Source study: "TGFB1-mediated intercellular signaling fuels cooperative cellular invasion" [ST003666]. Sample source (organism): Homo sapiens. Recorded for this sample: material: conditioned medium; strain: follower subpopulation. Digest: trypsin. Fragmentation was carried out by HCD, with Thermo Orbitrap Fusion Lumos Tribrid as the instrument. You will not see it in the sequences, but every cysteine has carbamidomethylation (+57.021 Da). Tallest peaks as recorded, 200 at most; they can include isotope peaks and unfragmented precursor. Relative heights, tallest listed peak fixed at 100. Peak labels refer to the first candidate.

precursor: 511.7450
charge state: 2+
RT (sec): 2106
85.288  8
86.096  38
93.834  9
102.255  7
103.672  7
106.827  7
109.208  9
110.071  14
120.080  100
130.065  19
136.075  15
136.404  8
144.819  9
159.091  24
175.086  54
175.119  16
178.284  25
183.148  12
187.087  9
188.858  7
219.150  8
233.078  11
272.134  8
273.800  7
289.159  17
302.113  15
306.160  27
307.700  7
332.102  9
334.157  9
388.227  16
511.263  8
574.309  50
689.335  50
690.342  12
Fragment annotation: 175.119: y1; 289.159: y3; 388.227: y4; 574.309: y5; 689.335: y6; 334.157: b2; 272.134: y3-NH3; 306.160: a2; 302.113: int(WD); 120.080: imm(F); 159.091: imm(W); 690.342: y6 iso1
Top candidate: FWDWVGGR (high)
PTMs: none | Intensity explained: 53% | Cleavages seen: 5 of 7 | Protein: Glucose-6-phosphate isomerase (GPI, P06744) | Observed mass: 1021.475 Da | Peptide ends: one end was not made by the enzyme